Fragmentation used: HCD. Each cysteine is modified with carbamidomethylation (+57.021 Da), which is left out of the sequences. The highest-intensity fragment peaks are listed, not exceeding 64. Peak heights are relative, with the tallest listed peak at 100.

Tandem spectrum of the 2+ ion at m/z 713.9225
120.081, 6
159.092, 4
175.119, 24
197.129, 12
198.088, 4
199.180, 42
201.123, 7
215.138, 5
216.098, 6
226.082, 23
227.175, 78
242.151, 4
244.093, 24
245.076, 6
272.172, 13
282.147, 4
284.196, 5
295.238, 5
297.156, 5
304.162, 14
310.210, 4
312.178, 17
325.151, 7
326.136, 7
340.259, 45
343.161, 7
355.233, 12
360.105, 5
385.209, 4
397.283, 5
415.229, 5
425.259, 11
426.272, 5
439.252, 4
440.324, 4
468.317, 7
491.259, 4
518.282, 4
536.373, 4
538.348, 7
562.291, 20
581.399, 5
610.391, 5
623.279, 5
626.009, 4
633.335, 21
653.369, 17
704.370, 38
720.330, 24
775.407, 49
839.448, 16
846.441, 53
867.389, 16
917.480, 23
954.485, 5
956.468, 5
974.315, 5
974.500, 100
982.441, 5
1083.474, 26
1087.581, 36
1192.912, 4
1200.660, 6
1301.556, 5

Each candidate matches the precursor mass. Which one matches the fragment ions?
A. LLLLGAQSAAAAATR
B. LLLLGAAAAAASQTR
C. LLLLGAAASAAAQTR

Chosen: B (LLLLGAAAAAASQTR).

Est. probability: 99%
Assignments: y1 (175.119) | y4 (491.259) | y5 (562.291) | y6 (633.335) | y7 (704.370) | y8 (775.407) | y9 (846.441) | y10 (917.480) | y11 (974.500) | y12 (1087.581) | y13 (1200.660) | b2 (227.175) | b3 (340.259) | b6 (581.399) | a2 (199.180) | SQ-H2O internal (198.088) | SQ internal (216.098) | LGA internal (242.151) | LLG internal (284.196) | LLGA internal (355.233) | LLLG internal (397.283)